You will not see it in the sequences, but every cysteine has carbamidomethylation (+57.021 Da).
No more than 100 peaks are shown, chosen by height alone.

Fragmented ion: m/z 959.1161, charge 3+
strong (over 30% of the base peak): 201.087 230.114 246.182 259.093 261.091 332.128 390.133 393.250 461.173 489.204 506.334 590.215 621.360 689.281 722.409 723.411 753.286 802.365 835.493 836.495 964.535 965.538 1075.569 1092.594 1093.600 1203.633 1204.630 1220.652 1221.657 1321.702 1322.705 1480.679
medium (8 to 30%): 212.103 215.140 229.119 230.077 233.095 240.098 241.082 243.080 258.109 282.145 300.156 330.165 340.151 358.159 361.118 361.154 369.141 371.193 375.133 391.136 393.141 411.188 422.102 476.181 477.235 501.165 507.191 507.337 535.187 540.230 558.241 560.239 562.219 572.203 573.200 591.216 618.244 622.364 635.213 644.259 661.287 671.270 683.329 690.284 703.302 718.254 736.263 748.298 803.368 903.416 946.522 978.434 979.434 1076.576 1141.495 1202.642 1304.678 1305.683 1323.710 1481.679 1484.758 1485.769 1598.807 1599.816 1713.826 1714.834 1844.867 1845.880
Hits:
1. AEMEEVITQMDNYTQQELTDLFVK, probability 99%
Intensity explained: 84%
Backbone bonds with an ion: 21 of 23
Neutral mass: 2874.326 Da
Explained peaks: 246.18: y2; 393.25: y3; 506.33: y4; 621.36: y5; 722.41: y6; 835.49: y7; 964.54: y8; 1092.59: y9; 1220.65: y10; 1321.70: y11; 1484.76: y12; 1598.81: y13; 1713.83: y14; 1844.87: y15; 201.09: b2; 332.13: b3; 461.17: b4; 590.22: b5; 689.28: b6; 802.37: b7; 903.42: b8; 946.52: y8-H2O; 1075.57: y9-NH3; 1202.64: y10-H2O; 1203.63: y10-NH3; 1304.68: y11-NH3; 572.20: b5-H2O; 671.27: b6-H2O; 562.22: a5; 661.29: a6; 212.10: int TQ-H2O; 215.14: int IT; 229.12: int EV; 230.08: int DN; 230.11: int TQ; 233.10: int EM-CO; 240.10: int QE-H2O; 241.08: int EE-H2O; 243.08: int EM-H2O; 258.11: int QE; 259.09: int EE; 261.09: int EM; 330.17: int LTD; 340.15: int EEV-H2O; 358.16: int EEV; 361.12: int MDN; 361.15: int TQM; 371.19: int QEL; 375.13: int QMD; 390.13: int EME; 393.14: int DNY; 476.18: int TQMD; 477.24: int TDLF; 489.20: int MEEV; 391.14: int EME+i; 507.34: y4+i; 591.22: b5+i; 622.36: y5+i; 690.28: b6+i; 723.41: y6+i; 803.37: b7+i; 836.50: y7+i; 965.54: y8+i; 1076.58: y9-NH3+i; 1093.60: y9+i; 1204.63: y10-NH3+i; 1221.66: y10+i; 1305.68: y11-NH3+i; 1322.71: y11+i; 1323.71: y11+2i; 1485.77: y12+i; 1599.82: y13+i; 1714.83: y14+i; 1845.88: y15+i

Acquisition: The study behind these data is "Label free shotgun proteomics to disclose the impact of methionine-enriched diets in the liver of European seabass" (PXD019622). The specimen is from Dicentrarchus labrax. Experimental condition: material: liver; time: 85 days of feeding. The enzyme used for digestion was trypsin. Acquired on Q Exactive.